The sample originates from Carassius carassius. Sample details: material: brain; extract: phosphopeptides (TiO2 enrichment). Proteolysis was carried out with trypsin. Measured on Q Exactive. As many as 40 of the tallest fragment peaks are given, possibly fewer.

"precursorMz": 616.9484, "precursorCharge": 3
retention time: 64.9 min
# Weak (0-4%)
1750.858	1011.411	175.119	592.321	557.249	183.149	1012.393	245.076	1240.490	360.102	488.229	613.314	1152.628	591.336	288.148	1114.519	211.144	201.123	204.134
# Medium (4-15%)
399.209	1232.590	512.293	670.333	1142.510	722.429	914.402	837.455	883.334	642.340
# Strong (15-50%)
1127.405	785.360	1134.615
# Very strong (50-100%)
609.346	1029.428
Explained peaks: 175.119 -> y1 +R; 399.209 -> y3 +SH; 512.293 -> y4 +L; 609.346 -> y5 +P; 722.429 -> y6 +I; 837.455 -> y7 +D; 288.148 -> b2 +MR; 488.229 -> b4 +EA; 883.334 -> b7 +S(ph)LD; 1127.405 -> b9 +ED; 1240.490 -> b10 +I; 591.336 -> y5-H2O; 592.321 -> y5-NH3; 557.249 -> b5-H3PO4; 670.333 -> b6-H3PO4; 785.360 -> b7-H3PO4; 914.402 -> b8-H3PO4; 1029.428 -> b9-H3PO4; 1142.510 -> b10-H3PO4; 183.149 -> IP-CO internal; 201.123 -> LS internal; 211.144 -> IP internal; 245.076 -> DE internal; 360.102 -> DED internal
Likeliest peptide: MREAS(ph)LDEDIPLSHR
Probability: 99%
Elemental formula: C73H122N23O29PS | Monoisotopic mass: 1847.8237 Da | Precursor mass error: -0.2 ppm | Bond coverage: 9 of 14 | Protein match: G protein-coupled receptor, class C, group 5, member Ba (gprc5ba, A0A6P6JUH7) | Residues: 310-324 | Measured neutral mass: 1847.823 Da | Residues whose order the peaks leave open: M1-R2, E3-A4, S5-D7, S13-H14